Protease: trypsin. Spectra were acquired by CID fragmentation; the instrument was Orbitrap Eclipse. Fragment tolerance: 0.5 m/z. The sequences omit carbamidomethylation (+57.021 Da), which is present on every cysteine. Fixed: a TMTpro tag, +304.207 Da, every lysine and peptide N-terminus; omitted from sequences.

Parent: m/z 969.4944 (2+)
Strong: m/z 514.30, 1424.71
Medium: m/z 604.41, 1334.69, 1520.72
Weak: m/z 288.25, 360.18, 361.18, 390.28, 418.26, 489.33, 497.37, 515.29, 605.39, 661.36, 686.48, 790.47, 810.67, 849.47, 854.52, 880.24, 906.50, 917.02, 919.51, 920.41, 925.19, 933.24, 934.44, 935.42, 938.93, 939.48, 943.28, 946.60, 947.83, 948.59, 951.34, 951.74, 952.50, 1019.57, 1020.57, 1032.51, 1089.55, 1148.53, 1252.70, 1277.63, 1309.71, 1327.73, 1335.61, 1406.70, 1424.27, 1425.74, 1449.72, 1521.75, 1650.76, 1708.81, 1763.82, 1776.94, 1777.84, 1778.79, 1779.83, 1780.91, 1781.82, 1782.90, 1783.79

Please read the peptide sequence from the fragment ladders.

For precursor m/z 969.4944 and charge 2+: neutral mass 1936.974 Da.

Beginning at water plus a proton (19.018), read the y ions from the C-terminus:
y2 288.25: +269.23 = a gap consistent with L/I + R
y4 514.30: +226.05 = a gap consistent with E + P, or L/I + L/I
y? 906.50: +392.20 = a gap that this step does not resolve
y? 1019.57: +113.07 = L/I
y? 1148.53: +128.96 = E
y? 1334.69: +186.16 = a gap consistent with W, or A + D, or E + G, or S + V
y? 1449.72: +115.03 = D
y? 1520.72: +71.00 = A
Final y -> MH+: 417.26 = L/I with the terminal +304.21

Beginning at a proton (1.007), read the b ions from the N-terminus:
b1 418.26: +417.25 = L/I with the terminal +304.21
b2 489.33: +71.07 = A
b3 604.41: +115.08 = D
b? 790.47: +186.06 = a gap consistent with W, or A + D, or E + G, or S + V
b? 919.51: +129.04 = E
b? 1032.51: +113.00 = L/I
b? 1089.55: +57.04 = G
b? 1252.70: +163.15 = Y
b? 1309.71: +57.01 = G
b? 1424.71: +115.00 = D
b? 1521.75: +97.04 = P
b? 1650.76: +129.01 = E
MH+ - H2O - last b ion: 269.21 = a gap consistent with L/I + R

These steps get as far as LAD(186.06 Da)ELGYGDPE(269.23 Da), leaving the gaps open. L is written for L/I.

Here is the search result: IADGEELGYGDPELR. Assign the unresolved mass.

GE weighs 186.064, for the gap of 186.06.
LR weighs 269.185, for the gap of 269.23.
Calculated mass 1936.970 Da; observed 1936.974 Da.

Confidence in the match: almost certain
Fragment matches: y2 288.25, b1 418.26, b2 489.33, y4 514.30, y4+i 515.29, b3 604.41, b3+i 605.39, b5 790.47, y8 906.50, b6 919.51, b6+i 920.41, y9 1019.57, y9+i 1020.57, b7 1032.51, b8 1089.55, y10 1148.53, b9 1252.70, b10 1309.71, y12 1334.69, y12+i 1335.61, b11-18 1406.70, b11 1424.71, b11+i 1425.74, y13 1449.72, y14 1520.72, b12 1521.75, b13 1650.76